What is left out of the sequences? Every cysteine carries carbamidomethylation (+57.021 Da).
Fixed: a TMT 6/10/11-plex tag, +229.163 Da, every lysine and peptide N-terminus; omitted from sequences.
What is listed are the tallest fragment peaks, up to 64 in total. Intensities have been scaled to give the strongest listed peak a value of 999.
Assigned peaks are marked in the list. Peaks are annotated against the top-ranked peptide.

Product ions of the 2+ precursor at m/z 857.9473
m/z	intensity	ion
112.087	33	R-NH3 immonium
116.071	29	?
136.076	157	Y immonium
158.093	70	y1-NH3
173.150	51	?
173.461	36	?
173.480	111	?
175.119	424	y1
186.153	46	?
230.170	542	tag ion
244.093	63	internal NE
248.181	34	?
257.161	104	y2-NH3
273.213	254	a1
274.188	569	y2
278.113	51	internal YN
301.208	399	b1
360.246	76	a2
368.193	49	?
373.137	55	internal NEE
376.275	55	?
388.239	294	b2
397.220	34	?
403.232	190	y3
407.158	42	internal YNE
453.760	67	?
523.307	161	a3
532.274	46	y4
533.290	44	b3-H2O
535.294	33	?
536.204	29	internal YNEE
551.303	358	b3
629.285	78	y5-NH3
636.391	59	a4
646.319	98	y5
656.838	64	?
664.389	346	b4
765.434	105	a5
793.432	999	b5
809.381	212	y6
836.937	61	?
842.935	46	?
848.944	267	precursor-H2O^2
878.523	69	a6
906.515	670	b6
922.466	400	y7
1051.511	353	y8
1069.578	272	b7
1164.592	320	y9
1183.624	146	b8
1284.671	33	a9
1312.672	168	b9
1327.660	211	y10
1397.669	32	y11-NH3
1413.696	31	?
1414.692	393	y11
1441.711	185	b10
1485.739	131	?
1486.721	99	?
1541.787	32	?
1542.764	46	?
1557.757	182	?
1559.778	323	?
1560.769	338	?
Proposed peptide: ASYLEIYNEEVR
Est. probability: 0.99
Chemical formula: C74[13C]4H120N17[15N]O25
Calculated monoisotopic mass: 1713.8777 Da
Matched intensity: 83%
Bond coverage: 11 of 11
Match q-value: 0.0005
Observed mass: 1713.880 Da

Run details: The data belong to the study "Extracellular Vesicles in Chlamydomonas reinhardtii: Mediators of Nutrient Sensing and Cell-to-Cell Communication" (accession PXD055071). Sample origin: Chlamydomonas reinhardtii. The sample: material: extracellular vesicles from culture medium. enzyme=trypsin. Mass spectrometer: Orbitrap Fusion. Fragmentation method: HCD.